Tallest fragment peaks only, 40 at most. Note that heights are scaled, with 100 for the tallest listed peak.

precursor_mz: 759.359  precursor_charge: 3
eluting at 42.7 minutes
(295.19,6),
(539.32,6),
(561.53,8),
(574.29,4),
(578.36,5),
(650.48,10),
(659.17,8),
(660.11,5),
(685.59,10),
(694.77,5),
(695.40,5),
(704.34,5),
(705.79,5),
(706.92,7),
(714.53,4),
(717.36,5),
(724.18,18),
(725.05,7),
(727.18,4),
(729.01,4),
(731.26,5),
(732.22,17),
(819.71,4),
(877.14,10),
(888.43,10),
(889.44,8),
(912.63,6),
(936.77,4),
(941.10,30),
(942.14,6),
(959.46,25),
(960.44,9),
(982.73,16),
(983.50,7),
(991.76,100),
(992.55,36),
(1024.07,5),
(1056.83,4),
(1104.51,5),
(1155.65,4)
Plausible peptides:
1) FM(ox)TGADRPGD(cam)PVAWQENAIK - long shot
2) FM(ox)TGAD(cam)RPGDPVAWQENAIK - long shot
Too few site-determining ions to place the modification firmly.
Peak annotations under the best match: b2+ (295.19), b10++ (561.53), y5+ (574.29), y10++ (578.36), b12-H2O++ (650.48), b13++ (694.77), y13-H2O++ (732.22), y14++ (819.71), y15++ (877.14), y7+ (888.43), y16++ (912.63), y17++ (941.10), y8+ (959.46), y8+ iso1 (960.44), y18-H2O++ (982.73), y18++ (991.76), y10+ (1155.65)

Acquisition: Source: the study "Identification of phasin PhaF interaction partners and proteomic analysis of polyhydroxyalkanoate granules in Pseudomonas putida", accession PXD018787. The sample was prepared from Pseudomonas putida KT2440. Experimental condition: strain: KT2440; material: PHA granules; medium: M63 nitrogen-limited minimal medium with 15 mM sodium octanoate; time: 24 hours; extract: sucrose gradient granule isolation. Protein digestion was performed with trypsin. Instrument and fragmentation method: LTQ Orbitrap Velos, CID. Fragment m/z values are accurate only to about 0.5.